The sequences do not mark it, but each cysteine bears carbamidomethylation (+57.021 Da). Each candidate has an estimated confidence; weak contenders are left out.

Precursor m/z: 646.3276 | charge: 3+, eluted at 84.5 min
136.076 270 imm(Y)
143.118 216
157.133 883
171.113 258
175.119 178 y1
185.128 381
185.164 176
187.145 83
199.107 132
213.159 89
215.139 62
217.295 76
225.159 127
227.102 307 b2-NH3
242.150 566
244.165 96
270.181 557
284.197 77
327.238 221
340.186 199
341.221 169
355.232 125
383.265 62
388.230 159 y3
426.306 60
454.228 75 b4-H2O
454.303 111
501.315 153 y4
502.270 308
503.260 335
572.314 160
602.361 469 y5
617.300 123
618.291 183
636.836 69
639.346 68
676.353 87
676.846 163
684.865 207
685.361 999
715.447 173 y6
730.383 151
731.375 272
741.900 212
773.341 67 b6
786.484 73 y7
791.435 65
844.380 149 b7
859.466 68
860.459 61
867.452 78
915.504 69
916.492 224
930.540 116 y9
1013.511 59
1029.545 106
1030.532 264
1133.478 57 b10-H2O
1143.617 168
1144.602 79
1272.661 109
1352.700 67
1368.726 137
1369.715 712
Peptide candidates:
1. KDEVWDAYGSAITIVNR [confident]
Modifications: none
Elemental formula: C86H133N23O28
Monoisotopic mass: 1935.9690 Da
Explained intensity: 18%
Neutral mass: 1935.961 Da
Further peaks fit a co-eluting peptide: AIGLVIPELNGKLDGAAQR (3+, m/z 645.71): b2 185.128, b3 242.150, b4 355.232, b5 454.303, y5 502.270, y6 617.300, y7 730.383, y9 915.504, y10 1029.545, y13 1368.726

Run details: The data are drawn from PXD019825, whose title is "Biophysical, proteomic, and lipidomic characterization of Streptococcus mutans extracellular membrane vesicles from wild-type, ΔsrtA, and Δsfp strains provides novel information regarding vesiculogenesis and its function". The sample is from Streptococcus mutans serotype C. Bligh and Dyer protein extraction, trypsin/Lys-C digestion, nanoLC on C18 with a 260 min gradient, Q Exactive HF Orbitrap, label-free, data-dependent acquisition. Conditions of this sample: material: cytoplasmic membrane; medium: Terleckyj defined medium; genotype: wild type. Protein cleavage by trypsin. What were the spectra measured on? Q Exactive HF.